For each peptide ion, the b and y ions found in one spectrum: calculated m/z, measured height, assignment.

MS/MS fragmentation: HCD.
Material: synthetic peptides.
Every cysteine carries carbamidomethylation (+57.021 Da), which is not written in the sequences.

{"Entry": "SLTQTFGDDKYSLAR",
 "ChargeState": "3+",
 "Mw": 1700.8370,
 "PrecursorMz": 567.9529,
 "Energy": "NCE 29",
 "peaks": {"175.119": [0.078, "y_1"],"201.123": [0.370, "b_2"],"246.156": [0.041, "y_2"],"302.171": [0.067, "b_3"],"305.171": [0.011, "y_5²⁺"],"359.240": [0.041, "y_3"],"369.219": [0.052, "y_6²⁺"],"426.732": [0.177, "y_7²⁺"],"430.230": [0.004, "b_4"],"446.272": [0.226, "y_4"],"484.246": [0.024, "y_8²⁺"],"512.757": [0.203, "y_9²⁺"],"586.291": [0.354, "y_10²⁺"],"609.336": [0.332, "y_5"],"636.815": [0.815, "y_11²⁺"],"678.346": [0.006, "b_6"],"700.844": [0.176, "y_12²⁺"],"737.430": [0.098, "y_6"],"751.368": [1.000, "y_13²⁺"],"807.910": [0.015, "y_14²⁺"],"852.457": [0.087, "y_7"],"967.484": [0.050, "y_8"],"1024.506": [0.206, "y_9"],"1171.574": [0.120, "y_10"],"1272.622": [0.143, "y_11"]}}

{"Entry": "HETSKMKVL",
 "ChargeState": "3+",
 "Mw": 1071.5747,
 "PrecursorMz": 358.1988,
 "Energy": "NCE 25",
 "peaks": {"132.102": [0.742, "y_1"],"231.170": [0.070, "y_2"],"267.109": [0.482, "b_2"],"309.704": [0.072, "y_5²⁺"],"357.666": [0.201, "b_6²⁺"],"359.265": [0.162, "y_3"],"368.156": [0.169, "b_3"],"421.713": [0.483, "b_7²⁺"],"455.188": [0.143, "b_4"],"471.247": [1.000, "b_8²⁺"],"490.306": [0.275, "y_4"],"583.283": [0.114, "b_5"]}}

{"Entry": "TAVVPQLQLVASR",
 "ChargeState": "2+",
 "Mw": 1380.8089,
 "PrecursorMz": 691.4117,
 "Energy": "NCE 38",
 "peaks": {"173.092": [0.670, "b_2"],"175.119": [0.432, "y_1"],"262.151": [0.040, "y_2"],"272.160": [0.544, "b_3"],"333.188": [0.070, "y_3"],"432.257": [0.070, "y_4"],"506.301": [0.127, "y_9²⁺"],"545.341": [0.058, "y_5"],"673.399": [0.133, "y_6"],"786.483": [0.159, "y_7"],"914.542": [0.054, "y_8"],"1011.595": [1.000, "y_9"],"1110.663": [0.078, "y_10"],"1209.731": [0.040, "y_11"]}}

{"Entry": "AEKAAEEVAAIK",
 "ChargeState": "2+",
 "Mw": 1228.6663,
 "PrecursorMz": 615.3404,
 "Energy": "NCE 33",
 "peaks": {"147.113": [0.433, "y_1"],"201.087": [0.251, "b_2"],"260.197": [0.252, "y_2"],"329.182": [0.172, "b_3"],"331.234": [0.221, "y_3"],"365.174": [0.016, "b_7²⁺"],"400.219": [0.505, "b_4"],"402.271": [0.235, "y_4"],"414.709": [0.067, "b_8²⁺"],"450.227": [0.079, "b_9²⁺"],"471.256": [0.123, "b_5"],"485.746": [0.017, "b_10²⁺"],"501.340": [0.126, "y_5"],"515.301": [1.000, "y_10²⁺"],"542.288": [0.020, "b_11²⁺"],"579.822": [0.097, "y_11²⁺"],"600.299": [0.052, "b_6"],"630.382": [0.135, "y_6"],"729.341": [0.057, "b_7"],"759.425": [0.212, "y_7"],"828.410": [0.067, "b_8"],"830.462": [0.556, "y_8"],"899.447": [0.071, "b_9"],"901.499": [0.730, "y_9"],"970.484": [0.125, "b_10"],"1029.594": [0.156, "y_10"],"1083.568": [0.025, "b_11"],"1158.636": [0.004, "y_11"]}}

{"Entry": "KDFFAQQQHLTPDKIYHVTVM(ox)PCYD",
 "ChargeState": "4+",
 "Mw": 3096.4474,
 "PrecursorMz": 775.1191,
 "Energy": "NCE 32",
 "peaks": {"134.045": [0.128, "y_1"],"244.129": [0.248, "b_2"],"297.108": [1.000, "y_2"],"391.198": [0.203, "b_3"],"457.139": [0.156, "y_3"],"538.266": [0.125, "b_4"],"554.192": [0.749, "y_4"],"565.773": [0.605, "b_9²⁺"],"609.303": [0.126, "b_5"],"622.315": [0.475, "b_10²⁺"],"672.838": [0.770, "b_11²⁺"],"700.022": [0.233, "b_17³⁺"],"721.365": [0.042, "b_12²⁺"],"733.044": [0.380, "b_18³⁺"],"737.362": [0.090, "b_6"],"766.727": [0.639, "b_19³⁺"],"778.878": [0.142, "b_13²⁺"],"799.750": [0.818, "b_20³⁺"],"842.926": [0.059, "b_14²⁺"],"848.762": [0.994, "b_21³⁺"],"865.420": [0.083, "b_7"],"881.113": [0.064, "b_22³⁺"],"980.999": [0.067, "b_16²⁺"],"993.479": [0.128, "b_8"],"1049.529": [0.082, "b_17²⁺"],"1099.063": [0.120, "b_18²⁺"],"1199.121": [0.083, "b_20²⁺"],"1272.639": [0.075, "b_21²⁺"]}}

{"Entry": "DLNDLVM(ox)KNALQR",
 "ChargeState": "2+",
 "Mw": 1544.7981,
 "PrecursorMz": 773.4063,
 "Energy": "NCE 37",
 "peaks": {"175.119": [0.414, "y_1"],"229.118": [0.850, "b_2"],"303.178": [0.203, "y_2"],"343.161": [0.701, "b_3"],"365.222": [0.036, "y_6²⁺"],"416.262": [0.180, "y_3"],"438.740": [0.119, "y_7²⁺"],"458.188": [1.000, "b_4"],"487.299": [0.298, "y_4"],"544.816": [0.059, "y_9²⁺"],"571.272": [0.177, "b_5"],"601.342": [0.680, "y_5"],"602.329": [0.179, "y_10²⁺"],"659.351": [0.049, "y_11²⁺"],"670.341": [0.051, "b_6"],"715.893": [0.023, "y_12²⁺"],"729.437": [0.683, "y_6"],"876.472": [0.331, "y_7"],"975.540": [0.215, "y_8"],"1088.625": [0.063, "y_9"],"1203.651": [0.049, "y_10"],"1317.694": [0.026, "y_11"]}}

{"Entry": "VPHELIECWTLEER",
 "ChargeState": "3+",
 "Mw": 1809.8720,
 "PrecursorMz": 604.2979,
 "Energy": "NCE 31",
 "peaks": {"175.119": [0.117, "y_1"],"197.128": [0.017, "b_2"],"273.648": [0.030, "y_4²⁺"],"304.162": [0.230, "y_2"],"324.172": [0.042, "y_5²⁺"],"334.187": [0.036, "b_3"],"409.724": [0.024, "b_7²⁺"],"417.211": [0.035, "y_6²⁺"],"433.204": [0.379, "y_3"],"463.230": [0.064, "b_4"],"489.739": [0.028, "b_8²⁺"],"497.227": [0.040, "y_7²⁺"],"546.288": [0.651, "y_4"],"576.314": [0.141, "b_5"],"647.336": [1.000, "y_5"],"689.398": [0.208, "b_6"],"818.441": [0.210, "b_7"],"833.415": [0.422, "y_6"],"978.471": [0.209, "b_8"],"993.446": [0.110, "y_7"],"1122.488": [0.038, "y_8"],"1164.551": [0.032, "b_9"]}}

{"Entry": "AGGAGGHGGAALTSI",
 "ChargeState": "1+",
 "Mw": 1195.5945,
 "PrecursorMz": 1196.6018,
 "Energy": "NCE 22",
 "peaks": {"508.226": [0.395, "b_7"],"565.248": [0.199, "b_8"],"622.269": [0.105, "b_9"],"689.383": [0.144, "y_8"],"693.306": [0.441, "b_10"],"764.343": [0.540, "b_11"],"826.442": [0.166, "y_9"],"877.427": [1.000, "b_12"],"883.463": [0.092, "y_10"],"940.485": [0.148, "y_11"],"978.475": [0.662, "b_13"],"1011.522": [0.050, "y_12"],"1065.507": [0.416, "b_14"],"1068.543": [0.200, "y_13"],"1125.565": [0.031, "y_14"]}}